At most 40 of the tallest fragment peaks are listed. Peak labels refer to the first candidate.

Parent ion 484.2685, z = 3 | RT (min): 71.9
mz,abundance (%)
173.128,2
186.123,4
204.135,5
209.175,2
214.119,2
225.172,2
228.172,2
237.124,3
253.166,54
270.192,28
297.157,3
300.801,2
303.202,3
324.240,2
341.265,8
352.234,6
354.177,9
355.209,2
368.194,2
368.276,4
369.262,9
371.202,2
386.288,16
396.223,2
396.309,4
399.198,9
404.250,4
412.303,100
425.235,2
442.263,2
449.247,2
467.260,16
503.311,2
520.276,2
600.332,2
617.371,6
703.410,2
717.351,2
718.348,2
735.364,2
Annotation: y2-H2O at 186.12 | y2 at 204.14 | y3 at 303.20 | b6++ at 368.19 | y4 at 404.25 | y5 at 503.31 | b4 at 520.28 | y6-NH3 at 600.33 | y6 at 617.37 | b6-H2O at 717.35 | b6-NH3 at 718.35 | b6 at 735.36
Peptide: KYDINTVNVTVGK
Confidence in the match: 90%
Mass error: +0.6 ppm; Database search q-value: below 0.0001

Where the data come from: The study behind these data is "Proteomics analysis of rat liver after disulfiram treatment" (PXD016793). Species of origin: Rattus norvegicus. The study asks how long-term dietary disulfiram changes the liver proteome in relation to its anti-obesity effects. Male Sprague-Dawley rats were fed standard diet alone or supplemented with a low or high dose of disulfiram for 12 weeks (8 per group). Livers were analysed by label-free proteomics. Recorded for this sample: strain: Sprague-Dawley; material: liver; treatment: disulfiram; dose: 100 mg/kg body weight; medium: standard diet; time: 12 weeks. The protease used was trypsin. MS2 spectra: HCD, acquired on Q Exactive.